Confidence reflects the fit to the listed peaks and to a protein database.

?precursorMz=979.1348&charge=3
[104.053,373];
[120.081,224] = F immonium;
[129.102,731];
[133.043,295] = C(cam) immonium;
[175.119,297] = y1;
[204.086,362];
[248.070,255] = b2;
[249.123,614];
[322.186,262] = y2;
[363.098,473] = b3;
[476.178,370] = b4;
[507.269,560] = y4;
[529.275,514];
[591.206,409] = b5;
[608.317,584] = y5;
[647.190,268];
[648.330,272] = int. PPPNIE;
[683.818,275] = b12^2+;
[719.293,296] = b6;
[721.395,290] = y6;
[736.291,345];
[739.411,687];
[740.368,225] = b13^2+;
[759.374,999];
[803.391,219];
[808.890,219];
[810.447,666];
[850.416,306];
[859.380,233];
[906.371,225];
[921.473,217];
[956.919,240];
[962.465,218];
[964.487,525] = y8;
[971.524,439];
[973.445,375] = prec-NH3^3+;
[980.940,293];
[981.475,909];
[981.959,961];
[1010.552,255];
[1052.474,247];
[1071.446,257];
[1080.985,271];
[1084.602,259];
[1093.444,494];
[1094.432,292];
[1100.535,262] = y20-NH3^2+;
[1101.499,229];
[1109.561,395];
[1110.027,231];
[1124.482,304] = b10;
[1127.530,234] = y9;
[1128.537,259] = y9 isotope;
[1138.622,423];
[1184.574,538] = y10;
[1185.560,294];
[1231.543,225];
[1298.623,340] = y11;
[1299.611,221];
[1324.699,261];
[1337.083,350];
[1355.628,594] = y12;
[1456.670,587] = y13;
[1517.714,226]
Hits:
  SC(cam)DIDKPPPNIELTGNGYNELTGQFR, 0.99
PTMs: carbamidomethylation on C2
Formula: C126H195N35O44S
Error: +0.3 ppm
Explained intensity: 38%
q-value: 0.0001
Termini: one end was not made by the enzyme
Stretches of unproven order: S1-C2, P7-N10, I11-E12, N19-E20, G23-Q24

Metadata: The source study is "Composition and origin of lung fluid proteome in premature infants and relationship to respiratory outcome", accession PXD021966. The sample is from Homo sapiens. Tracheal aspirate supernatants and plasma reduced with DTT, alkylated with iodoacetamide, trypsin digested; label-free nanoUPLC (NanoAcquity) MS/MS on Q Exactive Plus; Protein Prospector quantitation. Recorded for this sample: material: tracheal aspirate; clinical group: intubated premature infant with lung injury. Proteins were cut into peptides with trypsin. Note that fragmentation was by HCD.